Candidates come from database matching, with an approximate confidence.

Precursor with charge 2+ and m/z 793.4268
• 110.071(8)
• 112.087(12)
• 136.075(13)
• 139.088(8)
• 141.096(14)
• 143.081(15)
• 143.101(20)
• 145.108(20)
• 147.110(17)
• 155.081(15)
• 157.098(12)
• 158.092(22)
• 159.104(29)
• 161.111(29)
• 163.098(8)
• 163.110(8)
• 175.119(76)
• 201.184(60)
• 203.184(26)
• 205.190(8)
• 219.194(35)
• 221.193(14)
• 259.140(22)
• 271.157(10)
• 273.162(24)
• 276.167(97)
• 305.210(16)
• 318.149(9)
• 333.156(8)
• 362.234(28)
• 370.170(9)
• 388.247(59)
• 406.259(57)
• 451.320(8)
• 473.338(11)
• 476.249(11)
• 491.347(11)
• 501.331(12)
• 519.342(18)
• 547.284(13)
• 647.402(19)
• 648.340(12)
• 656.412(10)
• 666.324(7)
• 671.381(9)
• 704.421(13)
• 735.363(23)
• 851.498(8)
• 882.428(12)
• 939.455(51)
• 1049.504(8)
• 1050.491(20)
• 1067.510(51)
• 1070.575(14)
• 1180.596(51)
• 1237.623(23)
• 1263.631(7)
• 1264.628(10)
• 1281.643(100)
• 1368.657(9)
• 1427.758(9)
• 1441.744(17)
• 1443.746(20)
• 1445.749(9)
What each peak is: y1+ +R at 175.119 | y2+ +T at 276.167 | y4+ +AE at 476.249 | y5+ +A at 547.284 | y6+ +T at 648.340 | y7+ +S at 735.363 | y8+ +F at 882.428 | y9+ +G at 939.455 | y10+ +Q at 1067.510 | y11+ +I at 1180.596 | b1+ +(itraq8)-T at 406.259 | b2+ +I at 519.342 | b3+ +Q at 647.402 | b4+ +G at 704.421 | b5+ +F at 851.498 | y1-NH3+ at 158.092 | y2-NH3+ at 259.140 | y10-H2O+ at 1049.504 | y10-NH3+ at 1050.491 | b2-H2O+ at 501.331 | a2+ at 491.347 | int. AA at 143.081 | int. QGF at 333.156 | Imm-R-NH3 at 112.087 | cleaved tag at 305.210
Peptide candidates:
1. (itraq8)-TIQGFSTAAETR - confident, 99%
Mods: an iTRAQ 8-plex tag on the N-terminus | Elemental formula: C61[13C]7H112N19[15N]O23 | Calculated monoisotopic mass: 1584.8414 Da | Matched intensity: 47% | Bonds covered: 10 of 11 | Residues the ladder does not order: A9-E10

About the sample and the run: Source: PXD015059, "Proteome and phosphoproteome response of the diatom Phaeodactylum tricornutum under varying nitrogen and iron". The sample comes from Phaeodactylum tricornutum. The sample: material: cells. Protease for the digest: trypsin. Instrument: LTQ Orbitrap Velos.